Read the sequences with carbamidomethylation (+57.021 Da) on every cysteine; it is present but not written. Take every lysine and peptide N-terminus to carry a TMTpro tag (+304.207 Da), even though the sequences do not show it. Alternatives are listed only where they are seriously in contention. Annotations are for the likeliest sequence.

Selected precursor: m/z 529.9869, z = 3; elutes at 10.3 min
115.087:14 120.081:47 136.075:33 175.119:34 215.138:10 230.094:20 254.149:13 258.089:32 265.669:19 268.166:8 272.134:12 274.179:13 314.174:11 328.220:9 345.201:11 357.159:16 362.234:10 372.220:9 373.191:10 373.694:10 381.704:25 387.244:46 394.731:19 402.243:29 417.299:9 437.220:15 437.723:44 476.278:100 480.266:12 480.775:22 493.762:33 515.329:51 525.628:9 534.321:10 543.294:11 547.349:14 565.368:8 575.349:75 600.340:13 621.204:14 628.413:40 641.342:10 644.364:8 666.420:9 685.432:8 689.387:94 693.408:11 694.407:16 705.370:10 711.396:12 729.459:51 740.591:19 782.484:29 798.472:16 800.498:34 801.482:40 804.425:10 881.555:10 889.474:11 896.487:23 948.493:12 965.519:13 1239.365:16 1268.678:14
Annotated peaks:
175.119 → y1
215.138 → internal TL
272.134 → y2-NH3
328.220 → internal TLL
362.234 → b1
402.243 → y3
476.278 → b2
515.329 → y4
547.349 → a3
575.349 → b3
628.413 → y5
689.387 → b4
729.459 → y6
782.484 → y7-H2O
800.498 → y7
881.555 → y8-H2O
Possible sequences: {"GNVNVATLLLNR": "firm, 99%"}
Molecular formula: C63[13C]7H123N19[15N]2O20
Theoretical neutral mass: 1586.9429 Da
Bonds covered: 10 of 11
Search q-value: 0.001
Source protein: Ankyrin-2 (ANK2, Q01484)
Precursor neutral mass: 1586.939 Da
Peptide ends: one end was not made by the enzyme
Order not fixed by the main ion series: L10-N11

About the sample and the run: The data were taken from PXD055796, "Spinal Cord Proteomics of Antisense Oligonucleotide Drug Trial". The sample was sourced from Homo sapiens. Recorded for this sample: run type: fraction series; material: spinal cord tissue; extract: high-pH reversed-phase peptide fraction; fraction: 23. Enzymatic digestion was performed using trypsin. Instrument: Orbitrap Astral, HCD.